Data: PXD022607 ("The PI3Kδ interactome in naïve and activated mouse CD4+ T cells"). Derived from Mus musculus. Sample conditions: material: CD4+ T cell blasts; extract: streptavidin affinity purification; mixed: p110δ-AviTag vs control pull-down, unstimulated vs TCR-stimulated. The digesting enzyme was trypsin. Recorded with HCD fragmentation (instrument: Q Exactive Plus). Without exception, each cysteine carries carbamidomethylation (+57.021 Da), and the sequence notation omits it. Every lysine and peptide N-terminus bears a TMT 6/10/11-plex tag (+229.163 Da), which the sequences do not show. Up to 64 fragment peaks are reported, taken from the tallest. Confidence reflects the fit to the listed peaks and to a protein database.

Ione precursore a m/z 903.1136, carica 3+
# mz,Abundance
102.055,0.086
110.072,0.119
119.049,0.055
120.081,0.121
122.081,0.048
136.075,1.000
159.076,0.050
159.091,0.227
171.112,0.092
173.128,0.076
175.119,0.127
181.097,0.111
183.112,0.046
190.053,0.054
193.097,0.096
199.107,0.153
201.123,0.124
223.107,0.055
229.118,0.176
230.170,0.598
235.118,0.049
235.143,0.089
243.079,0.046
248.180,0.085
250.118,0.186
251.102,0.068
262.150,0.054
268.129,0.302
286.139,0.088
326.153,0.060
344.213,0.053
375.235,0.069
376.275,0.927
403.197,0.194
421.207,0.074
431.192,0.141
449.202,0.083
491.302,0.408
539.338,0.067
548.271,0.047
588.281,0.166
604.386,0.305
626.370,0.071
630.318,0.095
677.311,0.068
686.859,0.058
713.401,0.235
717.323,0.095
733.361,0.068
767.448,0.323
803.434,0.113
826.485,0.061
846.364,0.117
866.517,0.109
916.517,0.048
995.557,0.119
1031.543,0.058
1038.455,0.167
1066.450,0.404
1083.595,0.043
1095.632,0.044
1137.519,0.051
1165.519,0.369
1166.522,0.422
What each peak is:
| m/z | ion |
|---|---|
| 376.275 | y1 |
| 491.302 | y2 |
| 604.386 | y3 |
| 767.448 | y4 |
| 866.517 | y5 |
| 995.557 | y6 |
| 344.213 | b1 |
| 588.281 | b3 |
| 717.323 | b4 |
| 846.364 | b5 |
| 1066.450 | b7 |
| 1165.519 | b8 |
| 1038.455 | a7 |
| 1137.519 | a8 |
| 171.112 | int. PT-CO |
| 181.097 | int. PT-H2O |
| 199.107 | int. PT |
| 201.123 | int. VE-CO |
| 223.107 | int. SY-CO |
| 229.118 | int. VE |
| 251.102 | int. SY |
| 268.129 | int. PTS-H2O |
| 286.139 | int. PTS |
| 449.202 | int. EGYV |
| 548.271 | int. PTSYV |
| 677.311 | int. PTSYVE |
| 102.055 | imm(E) |
| 136.075 | imm(Y) |
| 230.170 | intact tag |
| 1166.522 | b8 13C |
Best hit: NEDEEGYVPTSYVEVYLDK (confidence 0.99)
Precursor mass error: -4.7 ppm | Intensity explained: 70% | Bonds covered: 12 of 18 | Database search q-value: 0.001 | Protein match: Formin-binding protein 1 (Fnbp1, Q80TY0) | Protein positions: 593-611 | Measured neutral mass: 2706.319 Da | Order not shown by the fragments: E2-D3, G6-Y7, P9-V13